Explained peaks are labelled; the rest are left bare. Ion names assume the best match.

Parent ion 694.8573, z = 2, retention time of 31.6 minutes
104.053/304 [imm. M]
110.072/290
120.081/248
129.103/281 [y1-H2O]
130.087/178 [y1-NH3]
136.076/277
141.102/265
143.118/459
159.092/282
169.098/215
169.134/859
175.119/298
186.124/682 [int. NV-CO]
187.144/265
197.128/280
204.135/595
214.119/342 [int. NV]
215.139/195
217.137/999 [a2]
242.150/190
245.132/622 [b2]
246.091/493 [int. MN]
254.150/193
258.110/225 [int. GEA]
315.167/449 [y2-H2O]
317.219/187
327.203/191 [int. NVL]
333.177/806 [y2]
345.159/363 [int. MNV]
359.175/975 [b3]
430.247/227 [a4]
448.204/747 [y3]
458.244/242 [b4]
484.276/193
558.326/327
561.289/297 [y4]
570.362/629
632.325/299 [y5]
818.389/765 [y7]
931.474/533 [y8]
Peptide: IMNVLGEAIDE[+57.0215]K, weak; IMNVLGEAIDEK[+57.0215], very weak

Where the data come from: The sample comes from Methylomonas sp. Sample conditions: strain: DH-1; material: cells; medium: nitrate mineral salts medium with 20% methane. The sample was digested using trypsin. Acquisition: HCD on Q Exactive Plus.